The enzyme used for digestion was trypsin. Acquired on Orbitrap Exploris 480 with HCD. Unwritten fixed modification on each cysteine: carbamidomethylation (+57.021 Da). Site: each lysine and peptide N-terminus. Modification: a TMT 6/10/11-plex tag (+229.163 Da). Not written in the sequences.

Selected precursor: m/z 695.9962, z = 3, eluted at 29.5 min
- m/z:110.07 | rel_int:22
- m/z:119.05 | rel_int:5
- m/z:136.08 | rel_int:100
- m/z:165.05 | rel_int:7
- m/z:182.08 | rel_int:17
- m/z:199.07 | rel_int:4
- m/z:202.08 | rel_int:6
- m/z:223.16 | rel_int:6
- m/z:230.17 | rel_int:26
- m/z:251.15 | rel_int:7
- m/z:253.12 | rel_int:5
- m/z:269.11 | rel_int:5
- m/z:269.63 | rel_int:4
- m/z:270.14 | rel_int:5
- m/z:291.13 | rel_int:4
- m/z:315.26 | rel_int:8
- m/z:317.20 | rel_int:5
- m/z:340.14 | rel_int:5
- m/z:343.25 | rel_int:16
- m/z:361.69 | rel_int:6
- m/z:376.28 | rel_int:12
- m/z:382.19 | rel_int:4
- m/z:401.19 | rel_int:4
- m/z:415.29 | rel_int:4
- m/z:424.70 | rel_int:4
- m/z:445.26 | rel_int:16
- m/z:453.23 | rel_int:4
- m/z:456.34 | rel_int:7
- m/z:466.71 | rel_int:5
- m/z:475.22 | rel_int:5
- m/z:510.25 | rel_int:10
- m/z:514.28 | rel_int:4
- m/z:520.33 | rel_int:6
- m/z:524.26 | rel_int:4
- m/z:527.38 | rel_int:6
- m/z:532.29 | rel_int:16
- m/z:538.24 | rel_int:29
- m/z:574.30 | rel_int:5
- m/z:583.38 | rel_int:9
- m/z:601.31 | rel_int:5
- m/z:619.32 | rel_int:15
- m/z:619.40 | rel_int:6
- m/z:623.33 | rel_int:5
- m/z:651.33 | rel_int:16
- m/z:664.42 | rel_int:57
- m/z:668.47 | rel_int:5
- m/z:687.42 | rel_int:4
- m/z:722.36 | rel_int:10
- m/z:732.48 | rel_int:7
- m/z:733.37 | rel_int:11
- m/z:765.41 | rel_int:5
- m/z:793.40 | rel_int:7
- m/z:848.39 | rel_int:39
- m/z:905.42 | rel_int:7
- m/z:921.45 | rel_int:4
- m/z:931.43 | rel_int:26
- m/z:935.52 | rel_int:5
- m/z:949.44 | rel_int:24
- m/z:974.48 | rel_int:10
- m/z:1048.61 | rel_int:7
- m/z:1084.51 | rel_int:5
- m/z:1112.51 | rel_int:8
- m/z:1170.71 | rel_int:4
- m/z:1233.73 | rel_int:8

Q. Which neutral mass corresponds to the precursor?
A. Neutral mass: 2084.967 Da; formula: (m/z − 1.00728) × 3.

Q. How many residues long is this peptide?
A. 17 residues long.

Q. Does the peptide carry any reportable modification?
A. No, nothing to report.

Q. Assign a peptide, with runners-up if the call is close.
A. SQSSNDTYPTAMHIAAY
Confidence: 99%

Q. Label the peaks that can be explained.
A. 110.07 = H immonium; 136.08 = Y immonium; 182.08 = y1; 223.16 = internal HI-CO; 230.17 = cleaved tag; 251.15 = internal HI; 253.12 = y2; 269.11 = internal MH; 270.14 = internal PTA; 317.20 = b1; 340.14 = internal AMH; 382.19 = internal MHI; 401.19 = internal PTAM; 445.26 = b2; 453.23 = internal AMHI; 514.28 = b3-H2O; 532.29 = b3; 538.24 = internal PTAMH; 574.30 = y5; 601.31 = b4-H2O; 619.32 = b4; 651.33 = internal PTAMHI; 733.37 = b5; 848.39 = b6; 921.45 = a7; 931.43 = b7-H2O; 949.44 = b7; 974.48 = y9; 1084.51 = a8; 1112.51 = b8